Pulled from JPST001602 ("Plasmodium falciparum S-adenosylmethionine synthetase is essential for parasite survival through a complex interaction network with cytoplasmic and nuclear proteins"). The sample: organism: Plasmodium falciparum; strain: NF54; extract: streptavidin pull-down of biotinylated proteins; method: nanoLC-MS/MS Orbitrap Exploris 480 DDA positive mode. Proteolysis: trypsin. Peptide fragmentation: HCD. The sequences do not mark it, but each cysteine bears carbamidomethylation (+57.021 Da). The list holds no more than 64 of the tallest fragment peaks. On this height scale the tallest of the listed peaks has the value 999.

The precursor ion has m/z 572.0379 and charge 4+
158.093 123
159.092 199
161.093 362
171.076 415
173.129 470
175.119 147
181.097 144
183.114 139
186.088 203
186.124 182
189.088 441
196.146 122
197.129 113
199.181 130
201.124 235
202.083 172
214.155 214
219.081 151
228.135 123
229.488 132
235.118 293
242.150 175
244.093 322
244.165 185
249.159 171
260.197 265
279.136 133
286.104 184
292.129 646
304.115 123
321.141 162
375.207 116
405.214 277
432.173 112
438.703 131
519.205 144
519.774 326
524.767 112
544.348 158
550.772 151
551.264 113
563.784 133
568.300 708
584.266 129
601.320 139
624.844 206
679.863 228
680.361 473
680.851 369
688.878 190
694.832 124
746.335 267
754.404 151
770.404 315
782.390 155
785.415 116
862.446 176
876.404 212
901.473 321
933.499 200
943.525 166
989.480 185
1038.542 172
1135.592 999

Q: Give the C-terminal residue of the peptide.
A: K (lysine).

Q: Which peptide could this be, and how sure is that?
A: {"STDQSNLYQLPHFDEHLIK": "very high, 99%"}

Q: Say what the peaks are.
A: a2 at 161.093, b2-H2O at 171.076, b2 at 189.088, internal SN at 202.083, internal QL-CO at 214.155, internal NL at 228.135, internal PH at 235.118, internal QL at 242.150, internal DQ at 244.093, y2 at 260.197, b3-H2O at 286.104, internal YQ at 292.129, b3 at 304.115, internal LYQ at 405.214, b4 at 432.173, b5 at 519.205, y8++ at 519.774, y9++ at 568.300, y10++ at 624.844, y11-H2O++ at 679.863, y11-NH3++ at 680.361, y11++ at 688.878, b7 at 746.335, y6 at 754.404, y12++ at 770.404, y7 at 901.473, y8 at 1038.542, y9 at 1135.592